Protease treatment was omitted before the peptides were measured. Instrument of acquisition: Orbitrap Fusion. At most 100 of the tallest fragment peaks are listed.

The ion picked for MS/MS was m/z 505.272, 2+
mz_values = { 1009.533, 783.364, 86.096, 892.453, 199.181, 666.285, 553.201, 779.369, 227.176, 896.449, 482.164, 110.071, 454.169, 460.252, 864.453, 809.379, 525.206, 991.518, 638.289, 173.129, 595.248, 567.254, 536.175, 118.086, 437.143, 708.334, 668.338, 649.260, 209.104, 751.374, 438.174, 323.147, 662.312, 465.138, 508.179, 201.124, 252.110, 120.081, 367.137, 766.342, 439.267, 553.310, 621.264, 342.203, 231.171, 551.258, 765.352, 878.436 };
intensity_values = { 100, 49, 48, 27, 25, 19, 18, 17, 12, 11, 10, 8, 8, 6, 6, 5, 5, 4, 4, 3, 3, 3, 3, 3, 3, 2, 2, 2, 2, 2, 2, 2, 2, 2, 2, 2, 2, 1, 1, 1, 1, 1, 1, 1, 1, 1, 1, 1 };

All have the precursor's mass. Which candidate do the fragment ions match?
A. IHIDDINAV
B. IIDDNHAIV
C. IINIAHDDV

IIDDNHAIV, candidate B.

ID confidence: firm
Ion assignments:
118.09,y1
231.17,y2
439.27,y4
553.31,y5
668.34,y6
783.36,y7
896.45,y8
227.18,b2
342.20,b3
708.33,b6
779.37,b7
892.45,b8
765.35,y7-H2O
766.34,y7-NH3
878.44,y8-H2O
199.18,a2
751.37,a7
864.45,a8
1009.53,p
209.10,int(HA)
252.11,int(NH)
323.15,int(NHA)
367.14,int(DNH)
438.17,int(DNHA)
482.16,int(DDNH)
86.10,immonium L/I
110.07,immonium H